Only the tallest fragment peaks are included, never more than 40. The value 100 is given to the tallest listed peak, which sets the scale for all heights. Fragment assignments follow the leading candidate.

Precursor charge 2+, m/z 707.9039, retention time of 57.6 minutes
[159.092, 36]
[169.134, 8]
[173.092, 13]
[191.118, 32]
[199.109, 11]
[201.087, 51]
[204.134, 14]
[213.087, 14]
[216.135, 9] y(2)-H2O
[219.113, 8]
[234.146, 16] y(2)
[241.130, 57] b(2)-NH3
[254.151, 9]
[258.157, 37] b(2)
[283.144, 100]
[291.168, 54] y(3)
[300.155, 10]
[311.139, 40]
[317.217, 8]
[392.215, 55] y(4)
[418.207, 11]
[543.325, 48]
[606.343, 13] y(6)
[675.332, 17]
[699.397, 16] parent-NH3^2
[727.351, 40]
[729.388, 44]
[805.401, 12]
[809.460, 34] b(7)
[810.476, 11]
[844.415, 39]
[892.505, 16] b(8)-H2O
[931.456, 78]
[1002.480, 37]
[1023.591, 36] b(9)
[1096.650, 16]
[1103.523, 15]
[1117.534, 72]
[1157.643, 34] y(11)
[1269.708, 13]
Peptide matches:
1. TRPVNLQTLTGSK, probability 0.90
Modifications: none
Chemical formula: C60H107N19O20
Monoisotopic mass: 1413.7940 Da
Error: -0.5 ppm
Share of listed intensity explained: 32%
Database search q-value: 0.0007
Precursor neutral mass: 1413.793 Da
Residues the ladder does not order: T1-R2, P3-Q7, T8-L9, S12-K13

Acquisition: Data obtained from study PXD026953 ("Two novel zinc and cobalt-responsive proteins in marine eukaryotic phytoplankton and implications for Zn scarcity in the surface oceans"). Experimental condition: organism: Thalassiosira pseudonana; strain: CCMP1335; material: whole cells; treatment: cobalt added (no zinc); time: log phase; medium: EDTA-buffered trace metal seawater medium. Proteins were digested with trypsin. Data acquired on Q Exactive.